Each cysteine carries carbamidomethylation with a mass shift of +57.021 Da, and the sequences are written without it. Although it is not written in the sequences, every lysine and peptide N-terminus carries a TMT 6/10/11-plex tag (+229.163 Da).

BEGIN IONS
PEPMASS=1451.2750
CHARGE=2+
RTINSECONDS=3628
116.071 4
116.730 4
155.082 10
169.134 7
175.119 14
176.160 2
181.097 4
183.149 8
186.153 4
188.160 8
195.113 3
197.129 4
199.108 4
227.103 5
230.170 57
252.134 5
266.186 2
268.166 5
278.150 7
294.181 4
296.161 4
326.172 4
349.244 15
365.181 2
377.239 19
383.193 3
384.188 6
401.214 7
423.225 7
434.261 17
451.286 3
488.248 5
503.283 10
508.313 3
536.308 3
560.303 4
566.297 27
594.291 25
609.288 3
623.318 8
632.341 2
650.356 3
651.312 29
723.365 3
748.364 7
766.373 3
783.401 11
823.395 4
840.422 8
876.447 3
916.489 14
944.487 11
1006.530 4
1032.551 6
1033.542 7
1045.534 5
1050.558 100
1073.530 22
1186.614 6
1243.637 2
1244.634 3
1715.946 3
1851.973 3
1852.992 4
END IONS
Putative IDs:
#1 FGCGPPVEIGPILAVDPLGPPTSPER, 99%
PTMs: only the fixed ones; Theoretical neutral mass: 2900.5309 Da; Precursor error: +1.6 ppm; Matched intensity: 87%; Backbone bonds with an ion: 15 of 25; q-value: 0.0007; Stretches of unproven order: P6-V7, P11-D16, P17-L18, P20-T22, P24-E25
Fragment annotation:
internal GP 155.082
internal PV-CO 169.134
y1 175.119
internal PT-H2O 181.097
internal PP 195.113
internal PV 197.129
internal PT 199.108
internal PE 227.103
tag ion 230.170
internal GPP 252.134
internal IGP 268.166
internal PPT-H2O 278.150
internal PPV 294.181
internal PPT 296.161
internal PVE 326.172
a1 349.244
b1 377.239
internal AVDP 383.193
y3-NH3 384.188
y3 401.214
internal PPVE 423.225
b2 434.261
y4 488.248
internal PPVEI 536.308
a3 566.297
b3 594.291
internal PPTSPE 609.288
a4 623.318
b4 651.312
b5 748.364
y7-NH3 766.373
y7 783.401
y8-NH3 823.395
y8 840.422
a7 916.489
b7 944.487
y10-H2O 1032.551
a8 1045.534
y10 1050.558
b8 1073.530
b9 1186.614
b10 1243.637
b10 13C 1244.634
y17 1715.946
b16 1851.973
b16 13C 1852.992

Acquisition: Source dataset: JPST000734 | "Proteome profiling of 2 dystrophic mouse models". This sample is of Mus musculus origin. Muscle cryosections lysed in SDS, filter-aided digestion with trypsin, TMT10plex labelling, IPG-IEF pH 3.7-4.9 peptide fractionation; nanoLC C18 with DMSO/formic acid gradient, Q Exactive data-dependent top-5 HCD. The protease used was trypsin. Instrument and fragmentation method: Q Exactive, HCD.